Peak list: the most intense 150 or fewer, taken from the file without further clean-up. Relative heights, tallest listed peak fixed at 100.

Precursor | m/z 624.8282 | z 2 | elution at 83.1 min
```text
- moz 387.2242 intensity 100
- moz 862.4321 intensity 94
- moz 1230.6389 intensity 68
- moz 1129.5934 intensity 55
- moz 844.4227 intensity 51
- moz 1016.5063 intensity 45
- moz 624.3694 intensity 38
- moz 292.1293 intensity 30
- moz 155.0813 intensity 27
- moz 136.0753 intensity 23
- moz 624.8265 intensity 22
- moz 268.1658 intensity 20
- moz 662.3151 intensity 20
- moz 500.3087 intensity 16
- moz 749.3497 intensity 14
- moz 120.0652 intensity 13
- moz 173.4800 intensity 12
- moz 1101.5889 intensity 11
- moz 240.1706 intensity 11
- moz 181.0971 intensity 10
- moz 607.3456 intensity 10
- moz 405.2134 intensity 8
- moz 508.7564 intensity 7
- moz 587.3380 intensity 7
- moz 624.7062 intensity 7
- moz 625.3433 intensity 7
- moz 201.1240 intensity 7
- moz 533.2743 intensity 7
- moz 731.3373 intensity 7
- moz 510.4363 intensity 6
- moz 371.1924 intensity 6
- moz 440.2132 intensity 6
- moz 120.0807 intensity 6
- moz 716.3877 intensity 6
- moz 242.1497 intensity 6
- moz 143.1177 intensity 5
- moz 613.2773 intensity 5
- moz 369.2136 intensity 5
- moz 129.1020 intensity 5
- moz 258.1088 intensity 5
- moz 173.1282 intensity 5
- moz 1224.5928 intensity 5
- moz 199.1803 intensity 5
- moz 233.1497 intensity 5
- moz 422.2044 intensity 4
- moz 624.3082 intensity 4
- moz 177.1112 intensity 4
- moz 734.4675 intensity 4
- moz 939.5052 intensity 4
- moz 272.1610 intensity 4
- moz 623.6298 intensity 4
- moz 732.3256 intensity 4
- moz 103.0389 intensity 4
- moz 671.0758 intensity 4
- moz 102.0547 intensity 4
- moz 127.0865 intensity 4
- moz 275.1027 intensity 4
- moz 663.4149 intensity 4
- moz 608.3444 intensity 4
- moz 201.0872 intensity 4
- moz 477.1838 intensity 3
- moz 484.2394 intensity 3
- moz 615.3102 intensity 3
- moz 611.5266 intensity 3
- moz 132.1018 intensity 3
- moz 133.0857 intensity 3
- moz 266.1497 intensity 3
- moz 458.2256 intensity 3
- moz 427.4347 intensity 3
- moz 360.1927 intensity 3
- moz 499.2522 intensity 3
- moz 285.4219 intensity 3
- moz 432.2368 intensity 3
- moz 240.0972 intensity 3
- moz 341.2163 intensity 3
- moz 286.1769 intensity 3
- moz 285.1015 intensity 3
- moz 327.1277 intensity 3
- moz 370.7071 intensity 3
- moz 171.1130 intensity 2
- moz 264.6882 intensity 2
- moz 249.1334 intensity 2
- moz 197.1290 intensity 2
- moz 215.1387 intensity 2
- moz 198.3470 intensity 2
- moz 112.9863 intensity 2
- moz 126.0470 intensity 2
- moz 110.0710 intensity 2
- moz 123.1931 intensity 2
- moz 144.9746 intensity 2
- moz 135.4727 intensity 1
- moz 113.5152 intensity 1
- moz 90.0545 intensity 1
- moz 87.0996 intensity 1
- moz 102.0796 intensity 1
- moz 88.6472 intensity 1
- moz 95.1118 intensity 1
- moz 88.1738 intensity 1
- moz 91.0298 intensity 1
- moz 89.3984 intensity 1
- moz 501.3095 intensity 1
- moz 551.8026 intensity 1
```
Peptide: YQLQESLPGLT, probability 0.99
PTMs: none
Chemical formula: C56H89N13O19
Monoisotopic mass: 1247.6398 Da
Mass error: +1.7 ppm
Bond coverage: 8 of 10
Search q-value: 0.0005
Source protein: Protein phosphatase EYA4 (EYA4, O95677)
Position in protein: 310-320
Neutral mass: 1247.642 Da
Fragment ions: y1-H2O at 102.0547; y1 at 120.0652; int PG-CO at 127.0865; immonium Y at 136.0753; int GL-CO at 143.1177; int PG at 155.0813; int GL at 171.1130; int SL-CO at 173.1282; int SL at 201.1240; y2-H2O at 215.1387; y2 at 233.1497; int QE-H2O at 240.0972; int QL at 242.1497; int QE at 258.1088; int LPG at 268.1658; y3-H2O at 272.1610; b2-NH3 at 275.1027; b2 at 292.1293; y4-H2O at 369.2136; int LQE at 371.1924; y4 at 387.2242; b3 at 405.2134; int LQES at 458.2256; int QLQE at 499.2522; y5 at 500.3087; y5 M+1 at 501.3095; b4 at 533.2743; y6 at 587.3380; precursor^2 at 624.8265; b5 at 662.3151; y7 at 716.3877; b6-H2O at 731.3373; b6-NH3 at 732.3256; b6 at 749.3497; b7-H2O at 844.4227; b7 at 862.4321; b9 at 1016.5063; a10 at 1101.5889; b10 at 1129.5934

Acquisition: Sample: Homo sapiens. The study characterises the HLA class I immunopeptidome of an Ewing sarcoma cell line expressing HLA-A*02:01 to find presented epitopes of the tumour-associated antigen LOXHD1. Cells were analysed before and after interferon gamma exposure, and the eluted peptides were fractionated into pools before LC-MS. Experimental condition: run type: fraction series; strain: SK-N-MC expressing HLA-A*02:01; material: cells; health: Ewing sarcoma; treatment: untreated; extract: HLA class I peptides (bb7.2 immunoprecipitation); fraction: 2. The experiment did not involve protease digestion of the sample. Spectra were acquired on Orbitrap Fusion.